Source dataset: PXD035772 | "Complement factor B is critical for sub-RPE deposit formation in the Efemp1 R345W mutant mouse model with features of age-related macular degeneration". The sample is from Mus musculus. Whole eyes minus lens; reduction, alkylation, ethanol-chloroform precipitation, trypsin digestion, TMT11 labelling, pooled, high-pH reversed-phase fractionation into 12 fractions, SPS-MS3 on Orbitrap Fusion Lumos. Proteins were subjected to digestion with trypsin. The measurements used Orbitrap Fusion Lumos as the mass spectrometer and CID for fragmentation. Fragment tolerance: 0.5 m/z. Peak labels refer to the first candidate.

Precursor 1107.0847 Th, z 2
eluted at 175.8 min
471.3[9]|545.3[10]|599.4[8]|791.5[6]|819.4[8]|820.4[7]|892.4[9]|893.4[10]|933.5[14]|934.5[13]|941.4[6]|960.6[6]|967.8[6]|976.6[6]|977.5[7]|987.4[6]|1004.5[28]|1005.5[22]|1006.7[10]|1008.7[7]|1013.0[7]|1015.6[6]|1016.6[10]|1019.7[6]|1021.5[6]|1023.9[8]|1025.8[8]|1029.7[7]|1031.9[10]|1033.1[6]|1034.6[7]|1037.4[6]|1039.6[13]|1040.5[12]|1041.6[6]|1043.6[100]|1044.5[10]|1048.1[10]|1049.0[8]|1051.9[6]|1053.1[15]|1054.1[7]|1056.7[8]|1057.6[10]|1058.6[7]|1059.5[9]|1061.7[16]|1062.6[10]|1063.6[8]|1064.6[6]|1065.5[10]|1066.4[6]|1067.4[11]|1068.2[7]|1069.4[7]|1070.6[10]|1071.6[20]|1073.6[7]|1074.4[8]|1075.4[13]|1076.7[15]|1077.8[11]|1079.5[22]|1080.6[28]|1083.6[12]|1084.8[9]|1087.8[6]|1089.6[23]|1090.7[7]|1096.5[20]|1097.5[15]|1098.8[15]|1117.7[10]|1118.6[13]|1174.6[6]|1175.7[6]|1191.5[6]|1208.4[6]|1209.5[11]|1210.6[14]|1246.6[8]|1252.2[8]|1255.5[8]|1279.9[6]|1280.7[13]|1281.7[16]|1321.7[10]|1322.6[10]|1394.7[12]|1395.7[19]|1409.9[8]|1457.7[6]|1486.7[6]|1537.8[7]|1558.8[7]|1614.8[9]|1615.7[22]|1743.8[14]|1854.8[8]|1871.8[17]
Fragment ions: 892.4 y8, 1039.6 y9, 1096.5 y10, 1280.7 y12, 1394.7 y13, 1614.8 y15, 471.3 b2, 599.4 b3, 819.4 b5, 933.5 b6, 1004.5 b7, 1117.7 b8, 1174.6 b9, 1321.7 b10, 545.3 y4-18, 1021.5 y9-18, 1079.5 y10-17, 1191.5 y11-18, 987.4 b7-17, 791.5 a5, 976.6 a7, 1089.6 a8, 1005.5 b7 iso1, 1097.5 y10 iso1, 1322.6 b10 iso1
Candidates: {"(+229.16)-LQQGYNAIGFSQGGQFLR": 0.90}
Modified residues: a TMT 6/10/11-plex tag on the N-terminus | Chemical formula: C97[13C]4H154N27[15N]O28 | Error: -2.0 ppm | Explained intensity: 27% | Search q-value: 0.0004 | From protein: Palmitoyl-protein thioesterase 1 (Ppt1, O88531) | Organism: Mus musculus | Neutral mass: 2212.155 Da | Residues whose order the peaks leave open: L1-Q2, G4-Y5, S11-R18